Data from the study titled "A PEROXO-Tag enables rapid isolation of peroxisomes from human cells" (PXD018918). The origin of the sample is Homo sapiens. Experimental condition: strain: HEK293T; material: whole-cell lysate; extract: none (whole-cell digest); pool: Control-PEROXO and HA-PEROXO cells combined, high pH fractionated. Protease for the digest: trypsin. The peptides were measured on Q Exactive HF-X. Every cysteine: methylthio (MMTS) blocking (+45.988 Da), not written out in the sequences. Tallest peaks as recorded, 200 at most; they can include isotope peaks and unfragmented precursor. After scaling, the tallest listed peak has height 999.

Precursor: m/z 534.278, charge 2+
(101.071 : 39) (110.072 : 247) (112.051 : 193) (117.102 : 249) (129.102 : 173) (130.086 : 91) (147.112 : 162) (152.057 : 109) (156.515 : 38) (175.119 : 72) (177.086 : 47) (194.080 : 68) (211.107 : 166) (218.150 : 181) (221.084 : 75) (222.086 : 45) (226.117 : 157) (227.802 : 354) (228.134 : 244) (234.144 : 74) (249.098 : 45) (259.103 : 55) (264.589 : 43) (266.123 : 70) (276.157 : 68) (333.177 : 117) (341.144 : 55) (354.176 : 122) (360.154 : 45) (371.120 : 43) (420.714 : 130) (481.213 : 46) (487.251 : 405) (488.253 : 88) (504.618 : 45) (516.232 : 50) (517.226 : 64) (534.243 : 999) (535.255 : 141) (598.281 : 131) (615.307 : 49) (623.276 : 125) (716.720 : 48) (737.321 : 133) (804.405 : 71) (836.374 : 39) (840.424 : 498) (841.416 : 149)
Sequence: VQPQQPGDAK, 0.99
PTMs: none; Monoisotopic mass: 1066.5407 Da; Explained intensity: 44%; Cleavages seen: 6 of 9; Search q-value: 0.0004; Order not fixed by the main ion series: V1-Q2, P3-Q4, P6-G7
Fragment annotation: {"101.071": "immonium Q", "129.102": "y1-H2O+", "130.086": "y1-NH3+", "147.112": "y1+", "211.107": "b2-NH3+", "218.150": "y2+", "226.117": "int(QP)", "228.134": "b2+", "333.177": "y3+", "341.144": "int(PGDA)", "354.176": "int(QPQ)", "420.714": "y8++", "487.251": "y5+", "488.253": "y5+ 13C", "598.281": "y6-NH3+", "615.307": "y6+", "623.276": "int(PQQPGD)", "840.424": "y8+"}